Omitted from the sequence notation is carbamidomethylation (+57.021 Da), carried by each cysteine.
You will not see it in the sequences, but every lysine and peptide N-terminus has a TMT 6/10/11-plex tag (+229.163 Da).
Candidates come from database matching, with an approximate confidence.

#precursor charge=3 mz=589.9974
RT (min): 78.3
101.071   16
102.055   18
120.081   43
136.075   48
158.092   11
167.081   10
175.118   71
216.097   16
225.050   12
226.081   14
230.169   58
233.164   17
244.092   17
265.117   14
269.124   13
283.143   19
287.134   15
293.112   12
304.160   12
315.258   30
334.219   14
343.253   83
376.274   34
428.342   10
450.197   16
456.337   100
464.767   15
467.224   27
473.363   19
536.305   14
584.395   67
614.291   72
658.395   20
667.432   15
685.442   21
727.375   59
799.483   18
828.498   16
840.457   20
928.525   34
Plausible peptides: {"IIQTNELLFYER": "99%"}
Molecular formula: C79[13C]4H131N18[15N]O23; Calculated mass: 1766.9770 Da; Mass error: -3.7 ppm; Backbone bonds with an ion: 11 of 11; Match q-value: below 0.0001; Observed mass: 1766.970 Da
Annotated peaks: 101.07: imm(Q), 102.06: imm(E), 120.08: imm(F), 136.08: imm(Y), 158.09: y1-NH3, 175.12: y1, 216.10: internal TN, 226.08: internal NE-H2O, 230.17: whole tag, 244.09: internal NE, 265.12: internal YE-CO, 287.13: y2-NH3, 293.11: internal YE, 304.16: y2, 315.26: a1, 343.25: b1, 428.34: a2, 450.20: y3-NH3, 456.34: b2, 467.22: y3, 584.40: b3, 614.29: y4, 667.43: b4-H2O, 685.44: b4, 727.38: y5, 799.48: b5, 840.46: y6, 928.53: b6

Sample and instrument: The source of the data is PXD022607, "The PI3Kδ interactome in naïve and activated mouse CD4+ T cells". The sample is from Mus musculus. Sample conditions: material: CD4+ T cell blasts; extract: streptavidin affinity purification; mixed: p110δ-AviTag vs control pull-down, unstimulated vs TCR-stimulated. Enzyme: trypsin. MS2 spectra: HCD, acquired on Q Exactive Plus.